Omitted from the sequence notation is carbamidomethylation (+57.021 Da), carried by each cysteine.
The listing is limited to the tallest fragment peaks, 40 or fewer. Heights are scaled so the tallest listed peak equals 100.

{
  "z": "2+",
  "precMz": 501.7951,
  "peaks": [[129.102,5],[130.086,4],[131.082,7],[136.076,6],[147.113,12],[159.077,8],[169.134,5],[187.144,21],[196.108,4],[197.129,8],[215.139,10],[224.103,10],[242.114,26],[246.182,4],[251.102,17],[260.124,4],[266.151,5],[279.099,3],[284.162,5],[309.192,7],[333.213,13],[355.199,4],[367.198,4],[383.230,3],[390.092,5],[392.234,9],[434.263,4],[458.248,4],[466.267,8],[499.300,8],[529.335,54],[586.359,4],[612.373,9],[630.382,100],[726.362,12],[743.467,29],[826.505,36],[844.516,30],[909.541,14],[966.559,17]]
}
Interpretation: GTTITPVSVK (0.99)
Calculated mass: 1001.5757 Da
Mass error: -0.1 ppm
Bonds covered: 7 of 9
Assigned peaks: 129.10 is y1-18; 130.09 is y1-17; 131.08 is a2; 147.11 is y1; 159.08 is b2; 169.13 is int PV-28; 187.14 is int TI-28; 197.13 is int PV; 215.14 is int TI; 242.11 is b3-18; 246.18 is y2; 260.12 is b3; 266.15 is int PVS-18; 284.16 is int PVS; 333.21 is y3; 355.20 is b4-18; 383.23 is int PVSV; 529.34 is y5; 612.37 is y6-18; 630.38 is y6; 743.47 is y7; 826.51 is y8-18; 844.52 is y8

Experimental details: Species in the dataset: Spodoptera frugiperda and Trichoplusia ni. Sample details: strain: High Five; material: cells; extract: tryptic peptides, high pH reversed-phase prefractionated; method: MaxQuant Andromeda peak list, HCD FTMS. Enzyme used for proteolysis: trypsin. The peak lists were processed by MaxQuant, which moves fragments of known charge to their 1+ m/z.